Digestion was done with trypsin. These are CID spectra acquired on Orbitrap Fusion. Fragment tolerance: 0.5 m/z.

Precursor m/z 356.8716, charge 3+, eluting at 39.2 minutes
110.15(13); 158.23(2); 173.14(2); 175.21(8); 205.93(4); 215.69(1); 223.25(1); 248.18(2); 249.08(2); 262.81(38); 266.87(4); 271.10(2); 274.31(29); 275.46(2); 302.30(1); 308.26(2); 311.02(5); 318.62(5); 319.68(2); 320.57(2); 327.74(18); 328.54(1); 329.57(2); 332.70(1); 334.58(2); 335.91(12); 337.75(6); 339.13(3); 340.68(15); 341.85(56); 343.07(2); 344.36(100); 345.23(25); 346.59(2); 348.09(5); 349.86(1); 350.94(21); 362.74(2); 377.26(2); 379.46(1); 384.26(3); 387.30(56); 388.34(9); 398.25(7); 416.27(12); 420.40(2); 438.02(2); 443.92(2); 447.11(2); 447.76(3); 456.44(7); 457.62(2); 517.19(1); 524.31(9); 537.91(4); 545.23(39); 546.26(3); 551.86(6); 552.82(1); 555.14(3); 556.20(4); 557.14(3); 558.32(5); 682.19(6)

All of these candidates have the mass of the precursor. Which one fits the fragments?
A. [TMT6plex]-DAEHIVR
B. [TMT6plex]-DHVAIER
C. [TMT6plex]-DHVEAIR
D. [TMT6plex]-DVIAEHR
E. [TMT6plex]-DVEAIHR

A

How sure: 0.99
Interpreted peaks: 110.15 is immonium H, 175.21 is y1, 262.81 is y4^2+, 274.31 is y2, 341.85 is b4^2+, 350.94 is p-H2O^3+, 362.74 is y6^2+, 387.30 is y3, 416.27 is b2, 447.76 is b6^2+, 524.31 is y4, 545.23 is b3, 546.26 is b3 isotope